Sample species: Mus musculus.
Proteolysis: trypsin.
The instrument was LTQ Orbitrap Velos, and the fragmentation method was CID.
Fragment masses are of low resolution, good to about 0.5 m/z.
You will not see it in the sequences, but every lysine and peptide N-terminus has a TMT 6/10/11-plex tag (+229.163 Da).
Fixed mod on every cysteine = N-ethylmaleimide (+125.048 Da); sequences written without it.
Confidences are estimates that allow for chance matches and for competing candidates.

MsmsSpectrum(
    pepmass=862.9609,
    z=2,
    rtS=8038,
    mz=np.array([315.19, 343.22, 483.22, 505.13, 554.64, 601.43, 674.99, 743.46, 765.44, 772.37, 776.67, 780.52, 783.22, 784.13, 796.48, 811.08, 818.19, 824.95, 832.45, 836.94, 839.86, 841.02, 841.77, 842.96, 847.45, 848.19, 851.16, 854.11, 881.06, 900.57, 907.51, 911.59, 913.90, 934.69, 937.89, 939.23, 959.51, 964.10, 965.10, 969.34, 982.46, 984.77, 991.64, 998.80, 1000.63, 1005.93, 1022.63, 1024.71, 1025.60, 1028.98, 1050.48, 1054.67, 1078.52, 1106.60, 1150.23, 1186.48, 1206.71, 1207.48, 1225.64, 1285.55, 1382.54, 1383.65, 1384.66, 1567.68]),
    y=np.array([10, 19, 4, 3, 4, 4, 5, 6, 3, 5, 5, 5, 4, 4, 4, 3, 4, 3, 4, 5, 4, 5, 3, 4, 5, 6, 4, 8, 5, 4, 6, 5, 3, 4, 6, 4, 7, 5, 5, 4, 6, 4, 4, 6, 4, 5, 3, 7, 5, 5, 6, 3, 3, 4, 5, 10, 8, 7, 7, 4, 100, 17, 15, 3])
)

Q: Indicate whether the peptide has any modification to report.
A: No, there is none to report.

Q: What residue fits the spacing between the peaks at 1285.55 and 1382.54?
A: A gap of 96.99 fits proline (P), residue mass 97.05.

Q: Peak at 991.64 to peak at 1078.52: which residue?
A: The two peaks differ by 86.88; this matches serine (S), residue mass 87.03.

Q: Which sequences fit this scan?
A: {"LPVGFTFSFPCR": "secure"}

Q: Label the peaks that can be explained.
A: y7 = 982.46, y9 = 1186.48, y10 = 1285.55, y11 = 1382.54, b1 = 343.22, b5 = 743.46, b7 = 991.64, b8 = 1078.52, b9 = 1225.64, a1 = 315.19, precursor-H2O 2+ = 854.11, y11 M+1 = 1383.65